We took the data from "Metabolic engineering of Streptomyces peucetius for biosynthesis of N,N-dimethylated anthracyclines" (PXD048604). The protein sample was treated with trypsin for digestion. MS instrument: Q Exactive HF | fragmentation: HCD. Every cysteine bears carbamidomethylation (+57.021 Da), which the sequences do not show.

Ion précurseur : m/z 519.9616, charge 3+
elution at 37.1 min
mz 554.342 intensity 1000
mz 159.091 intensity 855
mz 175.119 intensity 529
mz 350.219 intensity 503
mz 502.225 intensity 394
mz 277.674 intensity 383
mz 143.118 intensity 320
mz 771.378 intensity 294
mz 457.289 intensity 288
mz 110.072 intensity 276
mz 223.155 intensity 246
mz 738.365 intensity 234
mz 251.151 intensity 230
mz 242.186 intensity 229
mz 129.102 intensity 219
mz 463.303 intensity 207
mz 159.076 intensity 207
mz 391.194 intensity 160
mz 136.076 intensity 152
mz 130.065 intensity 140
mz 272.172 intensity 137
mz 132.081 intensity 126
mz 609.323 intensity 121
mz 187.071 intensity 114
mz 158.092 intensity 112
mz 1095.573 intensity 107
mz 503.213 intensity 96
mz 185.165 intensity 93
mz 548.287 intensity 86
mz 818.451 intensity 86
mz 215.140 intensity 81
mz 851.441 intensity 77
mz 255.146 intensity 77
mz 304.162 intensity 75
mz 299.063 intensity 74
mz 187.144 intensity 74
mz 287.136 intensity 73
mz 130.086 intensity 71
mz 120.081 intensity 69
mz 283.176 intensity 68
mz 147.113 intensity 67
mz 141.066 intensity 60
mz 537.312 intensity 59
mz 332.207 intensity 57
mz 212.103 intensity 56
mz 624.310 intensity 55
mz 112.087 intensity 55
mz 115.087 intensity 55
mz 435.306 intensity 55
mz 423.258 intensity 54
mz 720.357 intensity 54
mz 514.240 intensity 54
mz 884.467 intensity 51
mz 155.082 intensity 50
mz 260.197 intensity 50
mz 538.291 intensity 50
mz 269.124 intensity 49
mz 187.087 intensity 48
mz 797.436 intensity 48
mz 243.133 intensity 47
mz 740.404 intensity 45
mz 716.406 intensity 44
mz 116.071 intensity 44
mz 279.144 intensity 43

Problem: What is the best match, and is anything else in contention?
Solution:
- VIHIPNSGWPGKPR (99%)

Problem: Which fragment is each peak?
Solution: 554.342 y5; 159.091 immonium W; 175.119 y1; 350.219 b3; 277.674 y5 2+; 457.289 y4; 110.072 immonium H; 223.155 int IH-CO; 251.151 int IH; 463.303 b4; 272.172 y2; 158.092 y1-NH3; 1095.573 y10; 185.165 a2; 548.287 y10 2+; 818.451 b8; 255.146 y2-NH3; 283.176 int PGK; 537.312 y5-NH3; 332.207 b3-H2O; 212.103 int PN; 112.087 immonium R-NH3; 435.306 a4; 884.467 y8; 155.082 int PG; 797.436 y7